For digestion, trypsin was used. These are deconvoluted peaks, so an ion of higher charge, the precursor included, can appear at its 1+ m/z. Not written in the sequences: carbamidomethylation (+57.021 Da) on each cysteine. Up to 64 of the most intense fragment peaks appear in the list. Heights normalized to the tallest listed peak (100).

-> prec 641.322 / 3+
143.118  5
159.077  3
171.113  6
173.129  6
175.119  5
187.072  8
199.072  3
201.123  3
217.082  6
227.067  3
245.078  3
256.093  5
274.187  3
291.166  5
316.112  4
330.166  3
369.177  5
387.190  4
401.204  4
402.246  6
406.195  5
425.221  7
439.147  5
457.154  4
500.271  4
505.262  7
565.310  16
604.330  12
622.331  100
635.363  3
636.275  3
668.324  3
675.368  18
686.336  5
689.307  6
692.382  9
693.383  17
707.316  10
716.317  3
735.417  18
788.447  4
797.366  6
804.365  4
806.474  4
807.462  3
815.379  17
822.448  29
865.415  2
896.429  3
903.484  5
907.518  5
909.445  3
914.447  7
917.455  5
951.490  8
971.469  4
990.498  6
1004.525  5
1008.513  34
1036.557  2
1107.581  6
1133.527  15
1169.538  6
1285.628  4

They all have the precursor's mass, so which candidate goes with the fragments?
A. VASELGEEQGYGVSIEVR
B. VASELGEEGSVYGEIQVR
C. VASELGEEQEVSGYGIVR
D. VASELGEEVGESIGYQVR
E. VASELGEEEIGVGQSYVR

D

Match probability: 99%
Labelled peaks:
a2 143.118
internal AS 159.077
b2 171.113
internal SI-CO 173.129
y1 175.119
internal GE 187.072
internal SE-H2O 199.072
internal SI 201.123
internal SE 217.082
y2 274.187
internal GEE 316.112
internal SEL 330.166
b4-H2O 369.177
b4 387.190
internal ASEL 401.204
y3 402.246
b5 500.271
y4 565.310
y5 622.331
b7-H2O 668.324
b7 686.336
y6 735.417
b8-H2O 797.366
b8 815.379
y7 822.448
b9-H2O 896.429
b9 914.447
y8 951.490
b10 971.469
y9-H2O 990.498
y9 1008.513
y10 1107.581
b12-H2O 1169.538